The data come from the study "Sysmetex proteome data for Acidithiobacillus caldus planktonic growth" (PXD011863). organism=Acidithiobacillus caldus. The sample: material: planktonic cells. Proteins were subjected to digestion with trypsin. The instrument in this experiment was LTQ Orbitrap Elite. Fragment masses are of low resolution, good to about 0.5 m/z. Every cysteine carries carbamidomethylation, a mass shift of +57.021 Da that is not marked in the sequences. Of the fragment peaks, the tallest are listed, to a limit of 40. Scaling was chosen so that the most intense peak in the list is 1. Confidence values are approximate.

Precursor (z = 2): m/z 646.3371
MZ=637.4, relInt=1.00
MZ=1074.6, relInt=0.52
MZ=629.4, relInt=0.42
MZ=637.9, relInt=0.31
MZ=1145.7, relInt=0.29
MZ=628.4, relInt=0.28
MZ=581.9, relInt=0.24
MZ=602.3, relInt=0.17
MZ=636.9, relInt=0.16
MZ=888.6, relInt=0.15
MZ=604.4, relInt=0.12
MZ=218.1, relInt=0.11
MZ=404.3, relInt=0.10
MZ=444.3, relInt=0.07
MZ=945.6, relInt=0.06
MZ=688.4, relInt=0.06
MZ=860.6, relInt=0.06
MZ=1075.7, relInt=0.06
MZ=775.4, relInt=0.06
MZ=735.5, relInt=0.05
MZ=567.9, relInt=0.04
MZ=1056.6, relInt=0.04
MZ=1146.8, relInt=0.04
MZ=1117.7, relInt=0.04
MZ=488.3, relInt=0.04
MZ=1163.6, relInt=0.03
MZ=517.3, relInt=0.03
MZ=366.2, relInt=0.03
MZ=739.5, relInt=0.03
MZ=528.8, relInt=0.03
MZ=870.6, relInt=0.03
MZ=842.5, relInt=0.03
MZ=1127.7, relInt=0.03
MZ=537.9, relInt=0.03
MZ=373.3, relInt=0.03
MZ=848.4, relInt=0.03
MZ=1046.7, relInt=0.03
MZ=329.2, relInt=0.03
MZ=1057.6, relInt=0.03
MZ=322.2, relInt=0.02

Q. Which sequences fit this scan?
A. EASRLMSIGEAK
Probability correct: 99%
Other contenders: nothing close

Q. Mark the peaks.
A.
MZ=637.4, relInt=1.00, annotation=precursor-18(2+)
MZ=1074.6, relInt=0.52, annotation=b10
MZ=629.4, relInt=0.42, annotation=unknown
MZ=637.9, relInt=0.31, annotation=unknown
MZ=1145.7, relInt=0.29, annotation=b11
MZ=628.4, relInt=0.28, annotation=unknown
MZ=581.9, relInt=0.24, annotation=y11(2+)
MZ=602.3, relInt=0.17, annotation=unknown
MZ=636.9, relInt=0.16, annotation=unknown
MZ=888.6, relInt=0.15, annotation=b8
MZ=604.4, relInt=0.12, annotation=y6
MZ=218.1, relInt=0.11, annotation=y2
MZ=404.3, relInt=0.10, annotation=y4
MZ=444.3, relInt=0.07, annotation=b4
MZ=945.6, relInt=0.06, annotation=b9
MZ=688.4, relInt=0.06, annotation=b6
MZ=860.6, relInt=0.06, annotation=a8
MZ=1075.7, relInt=0.06, annotation=b10 iso1
MZ=775.4, relInt=0.06, annotation=b7
MZ=735.5, relInt=0.05, annotation=y7
MZ=567.9, relInt=0.04, annotation=unknown
MZ=1056.6, relInt=0.04, annotation=b10-18
MZ=1146.8, relInt=0.04, annotation=b11 iso1
MZ=1117.7, relInt=0.04, annotation=a11
MZ=488.3, relInt=0.04, annotation=unknown
MZ=1163.6, relInt=0.03, annotation=unknown
MZ=517.3, relInt=0.03, annotation=y5
MZ=366.2, relInt=0.03, annotation=unknown
MZ=739.5, relInt=0.03, annotation=unknown
MZ=528.8, relInt=0.03, annotation=unknown
MZ=870.6, relInt=0.03, annotation=b8-18
MZ=842.5, relInt=0.03, annotation=unknown
MZ=1127.7, relInt=0.03, annotation=b11-18
MZ=537.9, relInt=0.03, annotation=unknown
MZ=373.3, relInt=0.03, annotation=unknown
MZ=848.4, relInt=0.03, annotation=y8
MZ=1046.7, relInt=0.03, annotation=unknown
MZ=329.2, relInt=0.03, annotation=y3-18
MZ=1057.6, relInt=0.03, annotation=unknown
MZ=322.2, relInt=0.02, annotation=unknown

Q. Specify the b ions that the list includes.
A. b4, b6, b7, b8, b9, b10 and b11.

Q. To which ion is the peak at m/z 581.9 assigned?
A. What appears at m/z 581.9 is y11(2+), namely the last 11 residues (ASRLMSIGEAK), charge 2+.

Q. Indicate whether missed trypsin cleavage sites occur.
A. 1 found, after R4.

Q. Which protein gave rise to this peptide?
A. RNA polymerase sigma factor RpoD (rpoD, A0A1E7YWU9), residues 372 to 383.